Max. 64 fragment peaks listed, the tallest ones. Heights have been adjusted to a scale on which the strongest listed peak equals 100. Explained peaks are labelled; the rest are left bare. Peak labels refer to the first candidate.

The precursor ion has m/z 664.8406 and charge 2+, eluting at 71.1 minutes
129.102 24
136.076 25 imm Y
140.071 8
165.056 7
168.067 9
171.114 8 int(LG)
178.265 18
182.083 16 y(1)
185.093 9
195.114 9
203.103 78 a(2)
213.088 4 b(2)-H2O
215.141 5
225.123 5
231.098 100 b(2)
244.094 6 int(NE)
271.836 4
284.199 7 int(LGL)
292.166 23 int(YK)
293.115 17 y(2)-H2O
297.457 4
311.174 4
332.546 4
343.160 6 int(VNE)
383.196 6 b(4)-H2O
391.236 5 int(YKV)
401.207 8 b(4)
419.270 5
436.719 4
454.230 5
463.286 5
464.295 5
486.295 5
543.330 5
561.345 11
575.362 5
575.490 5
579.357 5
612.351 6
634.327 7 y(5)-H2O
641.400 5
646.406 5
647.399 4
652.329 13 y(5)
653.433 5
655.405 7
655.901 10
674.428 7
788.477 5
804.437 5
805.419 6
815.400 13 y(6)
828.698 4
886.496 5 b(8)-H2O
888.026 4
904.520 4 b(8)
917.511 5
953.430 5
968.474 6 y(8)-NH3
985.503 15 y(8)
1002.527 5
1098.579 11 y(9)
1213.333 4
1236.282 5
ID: TELGLYKVNEY
How sure: 99%
Modified residues: none
Error: +0.5 ppm
Matched intensity: 59%
Protein: E3 ubiquitin-protein ligase UHRF1 (UHRF1, Q96T88)
Location: 130-140
Taxon: Homo sapiens
Residues the ladder does not order: T1-E2, K7-V8, N9-E10

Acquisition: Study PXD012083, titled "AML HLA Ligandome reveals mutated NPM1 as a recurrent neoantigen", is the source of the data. Source species: Homo sapiens. Experimental condition: clinical group: acute myeloid leukemia; extract: HLA-bound peptides (immunoprecipitation). Prep note: protease digestion skipped. Fragmentation = HCD.